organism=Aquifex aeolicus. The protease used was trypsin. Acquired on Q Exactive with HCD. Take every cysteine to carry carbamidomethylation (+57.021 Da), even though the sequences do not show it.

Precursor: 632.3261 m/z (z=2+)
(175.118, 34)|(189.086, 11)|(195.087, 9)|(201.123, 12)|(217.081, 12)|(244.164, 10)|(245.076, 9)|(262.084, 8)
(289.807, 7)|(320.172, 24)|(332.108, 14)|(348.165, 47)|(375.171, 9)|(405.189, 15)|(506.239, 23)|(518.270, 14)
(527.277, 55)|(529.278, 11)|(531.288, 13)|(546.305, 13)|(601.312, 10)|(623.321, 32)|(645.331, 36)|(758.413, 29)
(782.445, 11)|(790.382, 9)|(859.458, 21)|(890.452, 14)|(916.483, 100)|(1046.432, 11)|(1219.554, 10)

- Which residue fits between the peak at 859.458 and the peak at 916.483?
  The residue mass of glycine (G) is 57.021, which matches the gap of 57.025.

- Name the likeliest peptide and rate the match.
  [-17.0265]-QVHGTINGIGER
Confidence in the match: 0.99

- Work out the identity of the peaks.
  y1: 175.118
y5: 531.288
y6: 645.331
y7: 758.413
y8: 859.458
y9: 916.483
y10++: 527.277
b3: 348.165
b4: 405.189
b5: 506.239
b8: 790.382
y10-H2O++: 518.270
b6-H2O: 601.312
a3: 320.172
parent-H2O++: 623.321
HG internal: 195.087

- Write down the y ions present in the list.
  y1, y5, y6, y7, y8, y9 and y10.